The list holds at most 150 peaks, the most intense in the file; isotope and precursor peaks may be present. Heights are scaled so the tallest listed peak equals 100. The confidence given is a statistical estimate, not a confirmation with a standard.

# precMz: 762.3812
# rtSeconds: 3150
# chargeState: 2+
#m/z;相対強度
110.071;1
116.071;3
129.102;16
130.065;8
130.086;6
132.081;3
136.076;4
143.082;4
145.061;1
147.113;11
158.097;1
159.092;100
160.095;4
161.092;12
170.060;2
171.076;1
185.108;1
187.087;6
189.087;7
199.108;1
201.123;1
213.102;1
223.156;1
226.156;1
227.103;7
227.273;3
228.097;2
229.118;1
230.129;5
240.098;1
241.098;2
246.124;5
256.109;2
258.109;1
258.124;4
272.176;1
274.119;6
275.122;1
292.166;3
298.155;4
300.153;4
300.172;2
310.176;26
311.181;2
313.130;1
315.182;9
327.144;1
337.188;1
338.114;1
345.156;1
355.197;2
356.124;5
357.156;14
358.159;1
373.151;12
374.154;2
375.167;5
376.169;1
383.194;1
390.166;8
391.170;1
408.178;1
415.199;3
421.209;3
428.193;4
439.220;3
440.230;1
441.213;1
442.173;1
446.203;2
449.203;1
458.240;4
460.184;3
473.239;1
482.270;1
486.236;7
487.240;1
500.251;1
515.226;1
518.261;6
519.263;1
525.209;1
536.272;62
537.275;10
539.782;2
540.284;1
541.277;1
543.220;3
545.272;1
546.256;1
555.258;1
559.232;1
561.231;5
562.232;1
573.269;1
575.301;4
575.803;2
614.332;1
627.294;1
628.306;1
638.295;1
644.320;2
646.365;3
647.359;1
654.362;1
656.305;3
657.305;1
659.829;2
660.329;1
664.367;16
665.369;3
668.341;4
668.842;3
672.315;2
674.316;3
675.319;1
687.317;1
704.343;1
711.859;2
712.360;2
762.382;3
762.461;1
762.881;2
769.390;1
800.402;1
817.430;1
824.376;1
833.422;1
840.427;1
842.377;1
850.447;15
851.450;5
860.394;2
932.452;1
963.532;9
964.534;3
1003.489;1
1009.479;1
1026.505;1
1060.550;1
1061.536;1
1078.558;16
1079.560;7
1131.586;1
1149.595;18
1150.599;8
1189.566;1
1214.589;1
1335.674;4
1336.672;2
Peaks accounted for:
y1: 147.113
y2: 310.176
y3: 439.220
y4: 536.272
y5: 664.367
y6: 850.447
y7: 963.532
y7++: 482.270
y8: 1078.558
y8++: 539.782
y9: 1149.595
y9++: 575.301
y10: 1335.674
y10++: 668.341
y11++: 711.859
b2: 189.087
b3: 375.167
b4: 446.203
b5: 561.231
b6: 674.316
b7: 860.394
b10: 1214.589
y1-H2O: 129.102
y1-NH3: 130.086
y2-H2O: 292.166
y3-H2O: 421.209
y4-H2O: 518.261
y6-NH3: 833.422
y8-H2O: 1060.550
y8-NH3: 1061.536
y9-H2O: 1131.586
y10-NH3++: 659.829
b2-H2O: 171.076
b3-H2O: 357.156
b4-H2O: 428.193
b5-H2O: 543.220
b6-H2O: 656.305
b7-H2O: 842.377
b8-NH3++: 486.236
a2: 161.092
precursor++: 762.382
internal PE-CO: 199.108
internal DL-CO: 201.123
internal KP: 226.156
internal PE: 227.103
internal DL: 229.118
internal WA-CO: 230.129
internal SW-CO: 246.124
internal SW-H2O: 256.109
internal WA: 258.124
internal LW-CO: 272.176
internal SW: 274.119
internal ADL: 300.153
internal LW: 300.172
internal WK: 315.182
internal SWA-H2O: 327.144
internal KPE-H2O: 337.188
internal SWA: 345.156
internal KPE: 355.197
internal WAD: 373.151
internal PEY: 390.166
internal DLW: 415.199
internal SWAD: 460.184
internal WKPE: 541.277
imm(Y): 136.076
imm(W): 159.092
imm(W) isotope: 160.095
internal SW isotope: 275.122
y2 isotope: 311.181
b3-H2O isotope: 358.159
internal WAD isotope: 374.154
b3 isotope: 376.169
internal PEY isotope: 391.170
y4-H2O isotope: 519.263
y4 isotope: 537.275
y8++ isotope: 540.284
b5 isotope: 562.232
y9++ isotope: 575.803
b6-H2O isotope: 657.305
y10-NH3++ isotope: 660.329
y5 isotope: 665.369
y10++ isotope: 668.842
b6 isotope: 675.319
y11++ isotope: 712.360
precursor++ isotope: 762.881
y6 isotope: 851.450
y7 isotope: 964.534
y8 isotope: 1079.560
y9 isotope: 1150.599
y10 isotope: 1336.672
Top hit: TSWADLWKPEYK (prob. 99%)
Mods: none
Calculated mass: 1522.7456 Da
Mass error: +1.5 ppm
Bonds covered: 11 of 11
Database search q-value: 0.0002
Specificity: one end was not made by the enzyme

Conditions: Protease for the digest: trypsin. Fragmentation: HCD.